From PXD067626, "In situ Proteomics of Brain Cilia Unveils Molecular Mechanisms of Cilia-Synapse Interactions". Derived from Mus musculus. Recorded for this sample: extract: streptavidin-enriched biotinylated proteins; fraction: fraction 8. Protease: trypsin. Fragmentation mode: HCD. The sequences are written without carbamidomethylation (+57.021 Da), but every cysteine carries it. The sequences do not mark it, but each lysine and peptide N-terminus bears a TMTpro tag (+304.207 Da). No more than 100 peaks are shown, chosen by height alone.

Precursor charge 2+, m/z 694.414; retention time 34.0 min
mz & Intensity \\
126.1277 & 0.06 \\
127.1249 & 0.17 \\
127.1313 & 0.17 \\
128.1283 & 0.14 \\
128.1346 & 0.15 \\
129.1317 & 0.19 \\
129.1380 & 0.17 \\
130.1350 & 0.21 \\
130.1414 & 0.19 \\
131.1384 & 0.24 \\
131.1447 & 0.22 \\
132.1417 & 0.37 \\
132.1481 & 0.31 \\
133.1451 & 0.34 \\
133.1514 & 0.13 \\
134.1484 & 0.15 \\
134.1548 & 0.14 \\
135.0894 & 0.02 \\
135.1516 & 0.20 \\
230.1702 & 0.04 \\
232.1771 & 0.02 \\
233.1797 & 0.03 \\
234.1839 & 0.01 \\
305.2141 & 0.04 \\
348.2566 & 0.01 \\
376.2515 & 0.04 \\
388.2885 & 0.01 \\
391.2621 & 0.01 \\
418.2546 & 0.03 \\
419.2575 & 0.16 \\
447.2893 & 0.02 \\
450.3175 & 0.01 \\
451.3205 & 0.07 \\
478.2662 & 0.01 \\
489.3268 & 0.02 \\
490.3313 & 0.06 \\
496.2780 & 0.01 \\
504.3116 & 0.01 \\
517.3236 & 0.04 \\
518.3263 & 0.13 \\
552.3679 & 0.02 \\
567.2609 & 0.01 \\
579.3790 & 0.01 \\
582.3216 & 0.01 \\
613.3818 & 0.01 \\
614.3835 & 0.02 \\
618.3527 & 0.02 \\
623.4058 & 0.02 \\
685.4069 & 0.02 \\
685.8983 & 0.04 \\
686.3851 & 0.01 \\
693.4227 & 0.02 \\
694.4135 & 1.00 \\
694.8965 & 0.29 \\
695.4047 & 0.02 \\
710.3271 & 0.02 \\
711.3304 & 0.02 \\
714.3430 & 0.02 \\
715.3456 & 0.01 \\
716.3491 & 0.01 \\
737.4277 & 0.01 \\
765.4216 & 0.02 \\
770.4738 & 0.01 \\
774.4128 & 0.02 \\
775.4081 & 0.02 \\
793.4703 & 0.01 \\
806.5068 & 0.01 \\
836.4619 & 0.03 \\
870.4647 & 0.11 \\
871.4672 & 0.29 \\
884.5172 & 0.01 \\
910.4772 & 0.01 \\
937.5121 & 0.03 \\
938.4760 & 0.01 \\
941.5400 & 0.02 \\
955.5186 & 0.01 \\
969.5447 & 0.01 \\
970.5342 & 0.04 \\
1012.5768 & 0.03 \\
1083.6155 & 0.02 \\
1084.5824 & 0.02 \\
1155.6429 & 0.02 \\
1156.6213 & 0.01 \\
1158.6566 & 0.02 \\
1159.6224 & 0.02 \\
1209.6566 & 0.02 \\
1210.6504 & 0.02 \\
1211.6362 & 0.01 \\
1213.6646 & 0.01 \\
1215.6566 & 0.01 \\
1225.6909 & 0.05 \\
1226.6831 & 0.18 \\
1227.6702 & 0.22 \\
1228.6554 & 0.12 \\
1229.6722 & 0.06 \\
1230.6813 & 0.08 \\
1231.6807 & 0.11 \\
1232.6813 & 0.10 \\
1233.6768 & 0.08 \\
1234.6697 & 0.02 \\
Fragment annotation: y1 +K at 451.3205, y2 +T at 552.3679, y3 +A at 623.4058, y4 +F at 770.4738, y5 +N at 884.5172, y6 +G at 941.5400, y7 +A at 1012.5768, b1 +A at 376.2515, b2 +A at 447.2893, b3 +G at 504.3116, b4 +N at 618.3527, b5 +F at 765.4216, b6 +A at 836.4619, b7 +T at 937.5121, a1 at 348.2566, a5 at 737.4277, precursor-H2O++ at 685.4069, precursor-NH3++ at 685.8983, precursor++ at 694.4135, whole tag at 305.2141, tag reporter at 126.1277, tag reporter at 127.1249, tag reporter at 127.1313, tag reporter at 128.1283, tag reporter at 128.1346, tag reporter at 129.1317, tag reporter at 129.1380, tag reporter at 130.1350, tag reporter at 130.1414, tag reporter at 131.1384, tag reporter at 131.1447, tag reporter at 132.1417, tag reporter at 132.1481, tag reporter at 133.1451, tag reporter at 133.1514, tag reporter at 134.1484, tag reporter at 134.1548, tag reporter at 135.1516
Peptide: AAGNFATK
Confidence in the match: confident
PTMs: only the fixed ones | Elemental formula: C50[13C]14H104N12[15N]4O17 | Share of listed intensity explained: 64% | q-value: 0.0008 | Order not shown by the fragments: none